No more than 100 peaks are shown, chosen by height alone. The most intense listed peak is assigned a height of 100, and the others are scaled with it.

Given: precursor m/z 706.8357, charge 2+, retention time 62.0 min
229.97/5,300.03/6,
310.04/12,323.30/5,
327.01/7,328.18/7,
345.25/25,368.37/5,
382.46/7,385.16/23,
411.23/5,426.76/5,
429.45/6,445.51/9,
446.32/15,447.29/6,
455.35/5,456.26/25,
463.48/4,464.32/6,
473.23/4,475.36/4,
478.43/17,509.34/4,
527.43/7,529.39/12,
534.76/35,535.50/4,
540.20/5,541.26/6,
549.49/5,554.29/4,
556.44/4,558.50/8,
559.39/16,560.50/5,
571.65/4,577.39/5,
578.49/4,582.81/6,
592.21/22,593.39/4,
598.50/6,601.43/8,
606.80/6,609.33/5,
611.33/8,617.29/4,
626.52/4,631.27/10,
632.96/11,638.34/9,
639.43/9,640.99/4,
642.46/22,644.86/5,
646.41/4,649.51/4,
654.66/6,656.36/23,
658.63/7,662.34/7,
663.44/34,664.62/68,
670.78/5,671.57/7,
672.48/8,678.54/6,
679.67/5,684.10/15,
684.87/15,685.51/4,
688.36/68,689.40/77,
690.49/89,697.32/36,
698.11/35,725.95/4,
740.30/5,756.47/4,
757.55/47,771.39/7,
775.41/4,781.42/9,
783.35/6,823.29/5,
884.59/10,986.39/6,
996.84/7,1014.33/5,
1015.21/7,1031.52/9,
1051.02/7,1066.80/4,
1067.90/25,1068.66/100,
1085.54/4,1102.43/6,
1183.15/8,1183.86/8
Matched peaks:
382.46  y4+
529.39  y5+ +F
642.46  y6+ +L
757.55  y7+ +D
1068.66  y10+ +PDV
534.76  y10++
345.25  b3+ +DND
656.36  b6+ +PDV
771.39  b7+ +D
884.59  b8+ +L
1031.52  b9+ +F
540.20  b5-NH3+
638.34  b6-H2O+
1085.54  b10-NH3+
Sequence: DNDPDVDLFAGTK(+6) (secure)
Modifications: a heavy SILAC label on K13
Theoretical neutral mass: 1411.6563 Da
Precursor error: +0.4 ppm
Share of listed intensity explained: 24%
Measured neutral mass: 1411.657 Da

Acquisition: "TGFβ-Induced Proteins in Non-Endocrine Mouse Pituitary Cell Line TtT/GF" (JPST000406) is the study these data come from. In terms of species, the sample is from Mus musculus. Sample conditions: strain: TtT/GF; material: cultured cells; silac mix: vehicle (light) and SB431542 TGFβ receptor I inhibitor (heavy); fraction: fraction 1. Proteolytic enzyme: trypsin. The peptides were measured on LTQ Orbitrap. Fragment tolerance: 0.5 m/z.